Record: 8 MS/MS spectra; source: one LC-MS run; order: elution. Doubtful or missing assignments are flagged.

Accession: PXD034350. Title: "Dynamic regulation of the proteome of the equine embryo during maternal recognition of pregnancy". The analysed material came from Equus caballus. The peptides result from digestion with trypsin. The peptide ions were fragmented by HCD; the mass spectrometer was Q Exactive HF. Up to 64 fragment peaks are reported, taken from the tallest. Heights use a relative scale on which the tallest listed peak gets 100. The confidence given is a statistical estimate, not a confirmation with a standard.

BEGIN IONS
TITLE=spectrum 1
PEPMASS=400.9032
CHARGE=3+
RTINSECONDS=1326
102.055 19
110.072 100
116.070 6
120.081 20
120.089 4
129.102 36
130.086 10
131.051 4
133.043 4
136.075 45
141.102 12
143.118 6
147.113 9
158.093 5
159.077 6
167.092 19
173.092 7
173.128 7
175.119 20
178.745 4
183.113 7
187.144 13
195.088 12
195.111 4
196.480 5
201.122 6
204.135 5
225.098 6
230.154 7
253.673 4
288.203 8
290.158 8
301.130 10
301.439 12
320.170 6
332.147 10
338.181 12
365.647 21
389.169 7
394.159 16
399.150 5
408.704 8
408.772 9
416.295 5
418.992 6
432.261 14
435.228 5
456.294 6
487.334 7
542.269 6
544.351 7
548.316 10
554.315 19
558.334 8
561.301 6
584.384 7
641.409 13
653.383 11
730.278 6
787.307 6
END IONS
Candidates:
1. HSLPLVGH[+57.0215]RK 70%
Peaks accounted for:
147.11 y1 +K
554.32 y4 +GH[+57.0215]R
653.38 y5 +V
432.26 y7^2 +PL
225.10 b2 +HS
338.18 b3 +L
435.23 b4 +P
548.32 b5 +L
129.10 y1-18
130.09 y1-17
320.17 b3-18
110.07 Imm-H

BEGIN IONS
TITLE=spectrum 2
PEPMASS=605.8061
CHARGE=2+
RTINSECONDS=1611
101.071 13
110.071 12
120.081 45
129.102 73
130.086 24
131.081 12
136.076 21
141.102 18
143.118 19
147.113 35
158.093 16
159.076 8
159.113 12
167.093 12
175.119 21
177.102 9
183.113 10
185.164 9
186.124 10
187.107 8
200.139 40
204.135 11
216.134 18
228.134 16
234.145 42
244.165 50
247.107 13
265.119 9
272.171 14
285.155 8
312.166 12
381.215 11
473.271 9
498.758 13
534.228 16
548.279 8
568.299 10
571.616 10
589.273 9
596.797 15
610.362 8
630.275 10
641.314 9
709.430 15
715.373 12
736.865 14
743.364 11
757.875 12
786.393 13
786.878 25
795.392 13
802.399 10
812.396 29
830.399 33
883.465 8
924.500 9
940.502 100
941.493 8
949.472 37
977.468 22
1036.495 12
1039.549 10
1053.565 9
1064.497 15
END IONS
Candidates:
1. VDRSD[+57.0215]LSFSK 65%
Peaks accounted for:
147.11 y1 +K
234.15 y2 +S
381.22 y3 +F
498.76 y8^2
630.28 b5
743.36 b6 +L
830.40 b7 +S
977.47 b8 +F
1064.50 b9 +S
129.10 y1-18
130.09 y1-17
216.13 y2-18
812.40 b7-18
187.11 a2
715.37 a6
802.40 a7
949.47 a8
596.80 precursor-18^2
120.08 Imm-F

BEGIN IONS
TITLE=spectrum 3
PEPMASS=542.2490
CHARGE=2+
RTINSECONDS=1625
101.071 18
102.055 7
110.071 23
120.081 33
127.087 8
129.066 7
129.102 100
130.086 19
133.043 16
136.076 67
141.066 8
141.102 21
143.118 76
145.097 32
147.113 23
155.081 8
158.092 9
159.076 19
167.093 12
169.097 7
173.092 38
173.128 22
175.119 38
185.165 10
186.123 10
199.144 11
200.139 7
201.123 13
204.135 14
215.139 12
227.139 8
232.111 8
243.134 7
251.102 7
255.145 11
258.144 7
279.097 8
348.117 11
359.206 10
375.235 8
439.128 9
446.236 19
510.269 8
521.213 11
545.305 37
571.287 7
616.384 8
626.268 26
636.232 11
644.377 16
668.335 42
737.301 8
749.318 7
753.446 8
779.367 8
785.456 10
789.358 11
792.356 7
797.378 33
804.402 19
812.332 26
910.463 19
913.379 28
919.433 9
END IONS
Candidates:
1. YDC[+57.0215]VVSSPR at M+1 99%
PTMs: carbamidomethylation on C3 | Calculated monoisotopic mass: 1081.4862 Da
Peaks accounted for:
175.12 y1 +R
359.21 y3 +SP
446.24 y4 +S
545.31 y5 +V
644.38 y6 +V
804.40 y7 +C[+57.0215]
919.43 y8 +D
279.10 b2 +YD
439.13 b3 +C[+57.0215]
158.09 y1-17
255.15 y2-17
251.10 a2
133.04 Imm-C(cam)
136.08 Imm-Y

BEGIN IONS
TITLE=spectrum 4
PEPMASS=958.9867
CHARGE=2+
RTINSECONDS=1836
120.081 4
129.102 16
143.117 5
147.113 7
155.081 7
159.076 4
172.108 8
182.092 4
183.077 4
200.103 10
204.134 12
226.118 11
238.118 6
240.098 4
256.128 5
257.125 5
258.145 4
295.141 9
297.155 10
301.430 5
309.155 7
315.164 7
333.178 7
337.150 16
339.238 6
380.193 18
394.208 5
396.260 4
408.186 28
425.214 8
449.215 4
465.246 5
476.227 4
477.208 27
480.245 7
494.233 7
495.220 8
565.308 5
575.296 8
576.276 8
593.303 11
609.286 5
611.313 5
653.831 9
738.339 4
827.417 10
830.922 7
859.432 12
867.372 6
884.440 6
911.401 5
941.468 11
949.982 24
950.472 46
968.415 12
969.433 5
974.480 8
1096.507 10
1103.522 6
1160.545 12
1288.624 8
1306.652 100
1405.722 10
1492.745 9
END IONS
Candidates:
1. QAGPASVPLKTEEEFE[+57.0215]K 75%
Peaks accounted for:
147.11 y1 +K
333.18 y2 +E[+57.0215]
480.25 y3 +F
609.29 y4 +E
738.34 y5 +E
867.37 y6 +E
968.42 y7 +T
1096.51 y8 +K
1306.65 y10 +PL
653.83 y10^2
1405.72 y11 +V
1492.75 y12 +S
830.92 y14^2 +PA
859.43 y15^2 +G
200.10 b2 +QA
257.13 b3 +G
425.21 b5 +PA
611.31 b7 +SV
129.10 y1-18
315.16 y2-18
1288.62 y10-18
182.09 b2-18
183.08 b2-17
240.10 b3-17
337.15 b4-17
408.19 b5-17
494.23 b6-18
495.22 b6-17
593.30 b7-18
172.11 a2
949.98 precursor-18^2
950.47 precursor-17^2
155.08 internal GP
159.08 internal AS
226.12 internal AGP
238.12 internal PAS-18
256.13 internal PAS
258.15 internal ASV
297.16 internal AGPA
339.24 internal PLK
120.08 Imm-F

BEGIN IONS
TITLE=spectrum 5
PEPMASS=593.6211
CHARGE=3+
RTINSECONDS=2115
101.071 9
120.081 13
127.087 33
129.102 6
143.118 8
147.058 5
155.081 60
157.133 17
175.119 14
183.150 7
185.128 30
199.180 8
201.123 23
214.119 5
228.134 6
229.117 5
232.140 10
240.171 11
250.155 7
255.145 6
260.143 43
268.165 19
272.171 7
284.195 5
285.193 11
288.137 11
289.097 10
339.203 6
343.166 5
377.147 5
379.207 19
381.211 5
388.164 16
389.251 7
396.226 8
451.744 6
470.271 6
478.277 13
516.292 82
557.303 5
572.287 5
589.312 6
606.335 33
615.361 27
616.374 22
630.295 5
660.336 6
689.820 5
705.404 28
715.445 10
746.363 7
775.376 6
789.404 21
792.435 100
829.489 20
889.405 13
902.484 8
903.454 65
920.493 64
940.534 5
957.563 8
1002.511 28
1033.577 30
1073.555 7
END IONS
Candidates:
1. [+43.0058]-MLLNDFLNDQNRDK 35%
Peaks accounted for:
660.34 y5
775.38 y6 +D
889.41 y7 +N
1002.51 y8 +L
689.82 y11^2 +NDF
746.36 y12^2 +L
288.14 b2 +[+43.0058]-ML
630.30 b5 +LND
129.10 y1-18
147.06 a1
260.14 a2
101.07 Imm-Q
120.08 Imm-F

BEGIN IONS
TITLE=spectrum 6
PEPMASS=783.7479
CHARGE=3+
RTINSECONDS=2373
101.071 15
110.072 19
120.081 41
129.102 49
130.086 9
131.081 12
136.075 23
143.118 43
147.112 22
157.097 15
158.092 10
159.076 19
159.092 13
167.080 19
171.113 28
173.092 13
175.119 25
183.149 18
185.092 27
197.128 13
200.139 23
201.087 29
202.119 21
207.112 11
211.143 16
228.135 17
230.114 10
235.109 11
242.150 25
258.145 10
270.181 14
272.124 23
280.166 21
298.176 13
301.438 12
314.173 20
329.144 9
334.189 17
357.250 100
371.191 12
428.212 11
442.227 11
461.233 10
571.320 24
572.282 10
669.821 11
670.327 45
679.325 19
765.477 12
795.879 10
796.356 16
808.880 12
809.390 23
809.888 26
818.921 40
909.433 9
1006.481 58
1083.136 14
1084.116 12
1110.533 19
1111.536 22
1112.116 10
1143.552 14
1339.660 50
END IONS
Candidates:
1. GIAEAVGLPSIPVHPIGYDDAQK at M+2 99%
PTMs: none | Calculated monoisotopic mass: 2346.2220 Da
Peaks accounted for:
147.11 y1 +K
461.23 y4 +DAQ
796.36 y7 +GYD
909.43 y8 +I
1006.48 y9 +P
1143.55 y10 +H
572.28 y10^2
1339.66 y12 +PV
670.33 y12^2
818.92 y15^2 +PSI
171.11 b2 +GI
242.15 b3 +A
371.19 b4 +E
442.23 b5 +A
129.10 y1-18
130.09 y1-17
258.15 y2-17
143.12 a2
228.14 internal AVG
270.18 internal VGL
272.12 internal AEA
280.17 internal LPS-18
298.18 internal LPS
314.17 internal IAE
334.19 internal PVH
101.07 Imm-Q
110.07 Imm-H
136.08 Imm-Y

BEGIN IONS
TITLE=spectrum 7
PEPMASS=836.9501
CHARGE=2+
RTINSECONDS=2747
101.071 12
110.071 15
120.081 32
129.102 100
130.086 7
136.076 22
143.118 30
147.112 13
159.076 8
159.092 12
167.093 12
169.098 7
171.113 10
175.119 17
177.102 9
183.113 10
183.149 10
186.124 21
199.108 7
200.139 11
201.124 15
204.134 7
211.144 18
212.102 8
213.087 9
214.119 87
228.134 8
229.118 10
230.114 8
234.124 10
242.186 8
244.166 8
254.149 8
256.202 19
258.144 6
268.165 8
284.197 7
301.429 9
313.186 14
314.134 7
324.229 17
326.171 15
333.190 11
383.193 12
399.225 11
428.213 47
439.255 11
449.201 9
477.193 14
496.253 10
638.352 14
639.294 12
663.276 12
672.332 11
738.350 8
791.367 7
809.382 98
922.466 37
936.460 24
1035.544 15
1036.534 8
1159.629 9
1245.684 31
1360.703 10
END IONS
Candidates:
1. [+57.0215]-VGVDPLIIPTDYWK 75%
Peaks accounted for:
147.11 y1 +K
333.19 y2 +W
496.25 y3 +Y
809.38 y6 +PTD
922.47 y7 +I
1035.54 y8 +I
1245.68 y10 +PL
1360.70 y11 +D
214.12 b2 +[+57.0215]-VG
313.19 b3 +V
428.21 b4 +D
638.35 b6 +PL
130.09 y1-17
791.37 y6-18
1159.63 b11-18
129.10 a1
186.12 a2
171.11 internal PT-28
183.15 internal PL-28
199.11 internal PT
211.14 internal PL
213.09 internal DP
314.13 internal PTD
324.23 internal PLI
326.17 internal DPL
439.26 internal DPLI
477.19 internal PTDY
663.28 internal PTDYW
136.08 Imm-Y
159.09 Imm-W

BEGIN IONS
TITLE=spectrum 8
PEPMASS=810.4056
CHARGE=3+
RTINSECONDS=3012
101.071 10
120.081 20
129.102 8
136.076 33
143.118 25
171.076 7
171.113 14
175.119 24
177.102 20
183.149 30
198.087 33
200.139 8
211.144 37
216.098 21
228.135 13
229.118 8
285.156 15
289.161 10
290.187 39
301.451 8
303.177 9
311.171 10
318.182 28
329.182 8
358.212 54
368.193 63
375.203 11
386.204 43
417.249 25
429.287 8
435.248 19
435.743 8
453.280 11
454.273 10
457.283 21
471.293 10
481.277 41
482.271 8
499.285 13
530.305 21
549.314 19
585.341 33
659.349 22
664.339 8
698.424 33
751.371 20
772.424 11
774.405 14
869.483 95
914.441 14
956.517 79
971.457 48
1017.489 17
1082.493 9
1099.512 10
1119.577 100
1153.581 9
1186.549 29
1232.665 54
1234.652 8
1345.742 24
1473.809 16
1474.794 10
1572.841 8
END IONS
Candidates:
1. [+57.0215]-FLVLDEADGLLSQGYSDFINR 70%
Peaks accounted for:
175.12 y1 +R
289.16 y2 +N
549.31 y4 +FI
664.34 y5 +D
751.37 y6 +S
914.44 y7 +Y
971.46 y8 +G
1099.51 y9 +Q
1186.55 y10 +S
318.18 b2 +[+57.0215]-FL
417.25 b3 +V
774.41 b6 +LDE
1017.49 b9 +ADG
1082.49 y9-17
177.10 a1
290.19 a2
311.17 internal LSQ-18
329.18 internal LSQ
375.20 internal FIN
386.20 internal LSQG
101.07 Imm-Q
120.08 Imm-F
136.08 Imm-Y